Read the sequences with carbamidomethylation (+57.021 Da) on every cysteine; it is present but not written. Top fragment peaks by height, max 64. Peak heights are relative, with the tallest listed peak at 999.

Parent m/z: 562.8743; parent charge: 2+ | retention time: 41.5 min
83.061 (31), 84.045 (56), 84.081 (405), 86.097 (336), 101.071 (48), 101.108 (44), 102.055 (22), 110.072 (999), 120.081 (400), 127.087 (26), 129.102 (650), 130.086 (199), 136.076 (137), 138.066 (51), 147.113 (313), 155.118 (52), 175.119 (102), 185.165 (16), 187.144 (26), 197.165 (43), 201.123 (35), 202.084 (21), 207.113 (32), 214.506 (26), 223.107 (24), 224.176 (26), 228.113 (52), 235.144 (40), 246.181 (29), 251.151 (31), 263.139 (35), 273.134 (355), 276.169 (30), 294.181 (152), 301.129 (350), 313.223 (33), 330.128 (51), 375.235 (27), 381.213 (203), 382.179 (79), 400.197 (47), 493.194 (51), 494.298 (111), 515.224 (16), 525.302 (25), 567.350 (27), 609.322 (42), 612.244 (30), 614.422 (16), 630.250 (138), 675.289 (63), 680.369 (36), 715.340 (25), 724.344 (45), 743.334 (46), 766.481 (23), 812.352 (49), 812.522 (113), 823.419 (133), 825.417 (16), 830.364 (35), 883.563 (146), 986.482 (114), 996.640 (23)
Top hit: KIAPTVGVLVK
Estimated probability: 99%
PTMs: none | Explained intensity: 36% | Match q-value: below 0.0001 | Measured neutral mass: 1123.734 Da | Order not fixed by the main ion series: P4-T5, V6-V8
Fragment assignments:
| m/z | ion |
|---|---|
| 147.113 | y1 |
| 246.181 | y2 |
| 614.422 | y6 |
| 812.522 | y8 |
| 883.563 | y9 |
| 996.640 | y10 |
| 313.223 | b3 |
| 766.481 | b8 |
| 129.102 | y1-H2O |
| 130.086 | y1-NH3 |
| 224.176 | b2-H2O |
| 494.298 | b5-NH3 |
| 375.235 | b8-NH3(2+) |
| 101.108 | a1 |
| 567.350 | internal PTVGVL |
| 84.081 | immonium K-NH3 |
| 86.097 | immonium L/I |
Probably mixed in: HYVDDISFK, 2+, precursor 562.27. Ions: y2 294.181, b2 301.129, y3 381.213, b3 400.197, b4 515.224, y5 609.322, b5 630.250, b6 743.334, y7 823.419, b7 830.364, y8 986.482

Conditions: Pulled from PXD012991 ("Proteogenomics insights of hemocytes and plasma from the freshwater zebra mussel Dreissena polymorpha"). The analysed material came from Dreissena polymorpha. Digestion of the proteins employed trypsin. Instrument: Q Exactive.